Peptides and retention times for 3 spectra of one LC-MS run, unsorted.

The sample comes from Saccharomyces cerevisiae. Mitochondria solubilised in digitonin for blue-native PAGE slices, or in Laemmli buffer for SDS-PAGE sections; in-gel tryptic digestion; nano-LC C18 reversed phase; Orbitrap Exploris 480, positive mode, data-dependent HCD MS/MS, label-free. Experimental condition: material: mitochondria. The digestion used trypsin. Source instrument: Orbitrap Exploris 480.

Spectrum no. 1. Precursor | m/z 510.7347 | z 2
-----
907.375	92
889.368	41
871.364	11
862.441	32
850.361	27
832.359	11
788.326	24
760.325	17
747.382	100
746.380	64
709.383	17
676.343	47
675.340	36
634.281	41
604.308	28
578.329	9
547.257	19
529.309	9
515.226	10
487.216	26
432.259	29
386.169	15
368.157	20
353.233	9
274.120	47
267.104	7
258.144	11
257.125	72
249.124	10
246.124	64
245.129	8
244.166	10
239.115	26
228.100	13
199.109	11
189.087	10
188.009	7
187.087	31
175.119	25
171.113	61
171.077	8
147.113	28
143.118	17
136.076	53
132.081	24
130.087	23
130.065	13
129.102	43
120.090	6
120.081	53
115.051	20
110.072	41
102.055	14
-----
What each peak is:
  257.125 y2 +HT
  386.169 y3 +E
  487.216 y4 +T
  634.281 y5 +F
  850.361 y7 +SE
  907.375 y8 +G
  171.113 b2 +IG
  258.144 b3 +S
  102.055 y1-18
  239.115 y2-18
  368.157 y3-18
  832.359 y7-18
  889.368 y8-18
  143.118 a2
  515.226 FTEH internal
  110.072 imm H
  120.081 imm F
Assignment: IGSEFTEHT
Assignment confidence: very high, 99%
Retention time: 60.0 min

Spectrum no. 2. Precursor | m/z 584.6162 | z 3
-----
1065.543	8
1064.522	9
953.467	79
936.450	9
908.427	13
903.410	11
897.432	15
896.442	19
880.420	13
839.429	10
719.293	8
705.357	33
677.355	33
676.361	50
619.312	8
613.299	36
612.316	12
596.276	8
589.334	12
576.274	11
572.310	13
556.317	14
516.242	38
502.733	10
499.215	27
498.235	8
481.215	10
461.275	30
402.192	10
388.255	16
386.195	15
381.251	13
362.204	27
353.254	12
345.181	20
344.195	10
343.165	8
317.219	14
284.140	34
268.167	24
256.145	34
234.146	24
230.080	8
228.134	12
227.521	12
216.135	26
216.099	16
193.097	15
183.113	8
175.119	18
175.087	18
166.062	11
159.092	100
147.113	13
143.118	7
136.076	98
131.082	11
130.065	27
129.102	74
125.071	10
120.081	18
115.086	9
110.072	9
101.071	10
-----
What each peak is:
  147.113 y1 +K
  234.146 y2 +S
  362.204 y3 +Q
  461.275 y4 +V
  589.334 y5 +Q
  676.361 y6 +S
  839.429 y7 +Y
  896.442 y8 +G
  953.467 y9 +G
  216.135 b2 +SK
  402.192 b4 +N(deam)A
  516.242 b5 +N
  613.299 b6 +P
  129.102 y1-18
  344.195 y3-18
  345.181 y3-17
  572.310 y5-17
  936.450 y9-17
  498.235 b5-18
  499.215 b5-17
  596.276 b6-17
  216.099 SQ internal
  228.134 QV internal
  256.145 PW-28 internal
  284.140 PW internal
  101.071 imm Q
  136.076 imm Y
  159.092 imm W
Assignment: SKN(deam)ANPWGGYSQVQSK
Assignment confidence: high, 85%
Runners-up: SKNAN(deam)PWGGYSQVQSK, very low, 10%
These differ only in where the modification sits.
Retention time: 71.0 min

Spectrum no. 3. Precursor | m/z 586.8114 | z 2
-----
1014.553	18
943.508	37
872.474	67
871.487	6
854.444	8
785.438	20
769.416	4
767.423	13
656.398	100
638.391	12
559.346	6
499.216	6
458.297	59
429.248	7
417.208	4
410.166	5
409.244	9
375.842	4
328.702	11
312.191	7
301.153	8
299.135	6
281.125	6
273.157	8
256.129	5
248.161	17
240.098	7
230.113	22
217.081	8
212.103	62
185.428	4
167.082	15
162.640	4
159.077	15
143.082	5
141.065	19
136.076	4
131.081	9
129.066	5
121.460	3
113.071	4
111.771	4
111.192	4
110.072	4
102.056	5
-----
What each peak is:
  248.161 y2 +TK
  458.297 y4 +PI
  559.346 y5 +T
  656.398 y6 +P
  328.702 y6(2+)
  785.438 y7 +E
  872.474 y8 +S
  943.508 y9 +A
  1014.553 y10 +A
  159.077 b2 +GT
  230.113 b3 +A
  301.153 b4 +A
  638.391 y6-18
  767.423 y7-18
  141.065 b2-18
  212.103 b3-18
  499.216 b6-18
  131.081 a2
  273.157 a4
  143.082 AA internal
  217.081 SE internal
  312.191 TPI internal
  409.244 PTPI internal
  102.056 imm E
Assignment: GTAASEPTPITK
Assignment confidence: very high, 99%
Retention time: 43.5 min